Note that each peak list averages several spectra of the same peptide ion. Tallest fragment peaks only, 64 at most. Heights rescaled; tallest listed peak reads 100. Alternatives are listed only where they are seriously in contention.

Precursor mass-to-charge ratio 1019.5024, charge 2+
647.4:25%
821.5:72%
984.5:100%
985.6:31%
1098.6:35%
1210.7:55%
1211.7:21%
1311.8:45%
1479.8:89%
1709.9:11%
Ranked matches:
#1 VTQDDPATLLYSSGTTGPSK	90%
Calculated monoisotopic mass: 2036.9902 Da; Explained intensity: 93%; Bonds covered: 7 of 19
Matched peaks:
647.4:25% <y7>
821.5:72% <y9>
984.5:100% <y10>
985.6:31% <y10 M+1>
1098.6:35% <?>
1210.7:55% <y12>
1211.7:21% <y12 M+1>
1311.8:45% <y13>
1479.8:89% <y15>
1709.9:11% <y17>

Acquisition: The sample material stems from Zea mays. Method used for fragmentation: HCD. Fragment tolerance: 0.5 m/z.